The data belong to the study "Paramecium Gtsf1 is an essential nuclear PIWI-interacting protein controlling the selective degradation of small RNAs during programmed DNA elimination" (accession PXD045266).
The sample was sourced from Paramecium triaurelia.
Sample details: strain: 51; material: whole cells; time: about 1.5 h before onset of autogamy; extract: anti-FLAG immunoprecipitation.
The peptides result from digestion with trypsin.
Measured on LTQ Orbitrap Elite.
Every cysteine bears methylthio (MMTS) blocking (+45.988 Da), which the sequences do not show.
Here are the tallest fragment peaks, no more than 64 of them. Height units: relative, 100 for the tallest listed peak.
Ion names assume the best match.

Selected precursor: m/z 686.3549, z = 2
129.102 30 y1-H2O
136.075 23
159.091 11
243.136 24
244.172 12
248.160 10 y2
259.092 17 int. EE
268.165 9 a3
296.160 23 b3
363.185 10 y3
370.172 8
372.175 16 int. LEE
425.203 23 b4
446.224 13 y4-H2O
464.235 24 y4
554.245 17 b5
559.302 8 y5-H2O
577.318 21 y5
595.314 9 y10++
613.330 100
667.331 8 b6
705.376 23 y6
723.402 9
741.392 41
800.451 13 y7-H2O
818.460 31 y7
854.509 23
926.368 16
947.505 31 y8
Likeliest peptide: [Gln->pyro-Glu]-QALEELQITDTK (prob. 99%)
Precursor mass error: +1.7 ppm
Neutral mass: 1370.695 Da
Order not shown by the fragments: Q1-A2, T11-K12